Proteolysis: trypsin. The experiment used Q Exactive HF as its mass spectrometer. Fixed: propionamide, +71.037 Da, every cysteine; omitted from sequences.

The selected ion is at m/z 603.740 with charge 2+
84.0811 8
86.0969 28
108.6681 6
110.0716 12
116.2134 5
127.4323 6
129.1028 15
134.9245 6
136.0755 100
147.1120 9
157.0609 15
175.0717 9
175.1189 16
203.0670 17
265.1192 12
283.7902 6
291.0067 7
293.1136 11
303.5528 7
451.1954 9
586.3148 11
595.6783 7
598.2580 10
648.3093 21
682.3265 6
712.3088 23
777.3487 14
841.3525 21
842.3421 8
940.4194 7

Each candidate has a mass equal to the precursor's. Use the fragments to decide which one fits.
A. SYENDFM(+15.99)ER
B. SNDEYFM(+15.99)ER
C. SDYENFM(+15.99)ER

Choice C, SDYENFM(+15.99)ER. b and y ions matched in the spectrum: 3 for A, 3 for B and 6 for C.

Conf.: high, 99%
Ions assigned:
136.0755  Imm-Y
175.0717  a2
175.1189  y1
203.0670  b2
265.1192  int(YE-CO)
293.1136  int(YE)
451.1954  y3
598.2580  y4
648.3093  y5-CH4SO
712.3088  y5
777.3487  y6-CH4SO
841.3525  y6
940.4194  y7-CH4SO